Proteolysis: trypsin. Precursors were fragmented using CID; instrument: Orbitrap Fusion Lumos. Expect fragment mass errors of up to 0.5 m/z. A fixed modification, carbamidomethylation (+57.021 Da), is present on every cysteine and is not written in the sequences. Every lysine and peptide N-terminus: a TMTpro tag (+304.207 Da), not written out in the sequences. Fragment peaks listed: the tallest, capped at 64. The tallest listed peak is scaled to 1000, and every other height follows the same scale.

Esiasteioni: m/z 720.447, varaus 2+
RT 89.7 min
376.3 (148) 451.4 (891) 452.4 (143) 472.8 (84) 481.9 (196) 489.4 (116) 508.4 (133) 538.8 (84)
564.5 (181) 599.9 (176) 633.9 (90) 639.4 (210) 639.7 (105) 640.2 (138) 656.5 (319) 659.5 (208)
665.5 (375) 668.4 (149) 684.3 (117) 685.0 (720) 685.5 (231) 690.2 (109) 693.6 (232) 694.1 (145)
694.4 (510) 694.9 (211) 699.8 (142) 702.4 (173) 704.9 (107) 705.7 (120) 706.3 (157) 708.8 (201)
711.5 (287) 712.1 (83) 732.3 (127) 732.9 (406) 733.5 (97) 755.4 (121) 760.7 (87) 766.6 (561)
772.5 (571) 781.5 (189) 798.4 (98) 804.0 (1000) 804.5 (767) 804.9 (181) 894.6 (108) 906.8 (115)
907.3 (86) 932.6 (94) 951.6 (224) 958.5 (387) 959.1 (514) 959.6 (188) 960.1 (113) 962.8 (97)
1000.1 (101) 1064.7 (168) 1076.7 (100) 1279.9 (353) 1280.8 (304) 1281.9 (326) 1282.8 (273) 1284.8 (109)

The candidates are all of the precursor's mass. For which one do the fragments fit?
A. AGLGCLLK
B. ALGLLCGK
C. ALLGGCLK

Chosen: B (ALGLLCGK). The b and y ions that match come to 5 for A, 12 for B and 8 for C.

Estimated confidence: very strong, 99%
Annotation: b1 376.3, y1 451.4, y1 M+1 452.4, b2 489.4, y2 508.4, b4 659.5, y3 668.4, precursor-H2O++ 711.5, b5 772.5, y4 781.5, y5 894.6, b6 932.6, y6 951.6, y7 1064.7